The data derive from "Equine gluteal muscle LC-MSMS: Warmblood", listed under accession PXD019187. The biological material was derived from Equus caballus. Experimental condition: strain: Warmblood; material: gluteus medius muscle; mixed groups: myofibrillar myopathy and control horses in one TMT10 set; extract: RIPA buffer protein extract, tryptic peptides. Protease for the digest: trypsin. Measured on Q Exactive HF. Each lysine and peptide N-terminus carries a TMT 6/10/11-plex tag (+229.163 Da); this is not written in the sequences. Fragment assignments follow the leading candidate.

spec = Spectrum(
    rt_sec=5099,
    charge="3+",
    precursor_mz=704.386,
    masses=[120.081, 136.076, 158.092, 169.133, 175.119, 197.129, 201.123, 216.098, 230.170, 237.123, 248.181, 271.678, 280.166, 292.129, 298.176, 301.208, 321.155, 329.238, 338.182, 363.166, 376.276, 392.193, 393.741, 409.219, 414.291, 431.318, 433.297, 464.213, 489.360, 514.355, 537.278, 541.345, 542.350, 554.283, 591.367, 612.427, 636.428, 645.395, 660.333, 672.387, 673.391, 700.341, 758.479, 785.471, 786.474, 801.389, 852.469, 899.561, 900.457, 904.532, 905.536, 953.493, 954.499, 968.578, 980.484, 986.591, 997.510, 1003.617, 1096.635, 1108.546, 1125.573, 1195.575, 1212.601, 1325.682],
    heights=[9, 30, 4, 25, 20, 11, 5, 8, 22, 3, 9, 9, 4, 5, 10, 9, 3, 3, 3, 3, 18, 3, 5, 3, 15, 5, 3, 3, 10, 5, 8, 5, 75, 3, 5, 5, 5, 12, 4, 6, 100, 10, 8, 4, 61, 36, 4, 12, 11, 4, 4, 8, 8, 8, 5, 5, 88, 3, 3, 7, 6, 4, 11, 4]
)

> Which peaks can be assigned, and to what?
136.076: Y immonium
158.092: y1-17
169.133: int(PV-28)
175.119: y1
197.129: int(PV)
201.123: int(LS)
216.098: int(SQ)
230.170: tag ion
280.166: int(PVT-18)
292.129: int(YQ)
298.176: int(PVT)
301.208: b1
321.155: y2-17
338.182: y2
363.166: int(YQA)
392.193: y3-17
409.219: y3
414.291: b2
464.213: int(TYQA)
514.355: a3
537.278: y4
542.350: b3
554.283: y9-18^2
645.395: a4
660.333: int(PVTYQA)
673.391: b4
700.341: y5
758.479: a5
786.474: b5
801.389: y6
899.561: b6
900.457: y7
968.578: b7-18
980.484: y8-17
986.591: b7
997.510: y8
1096.635: b8-18
1108.546: y9-17
1125.573: y9
1195.575: y10-17
1212.601: y10
1325.682: y11

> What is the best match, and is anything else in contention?
ALQMLLSQPVTYQAYR
ID confidence: 99%
Alternatives: none

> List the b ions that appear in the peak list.
b1, b2, b3, b4, b5, b6 and b7.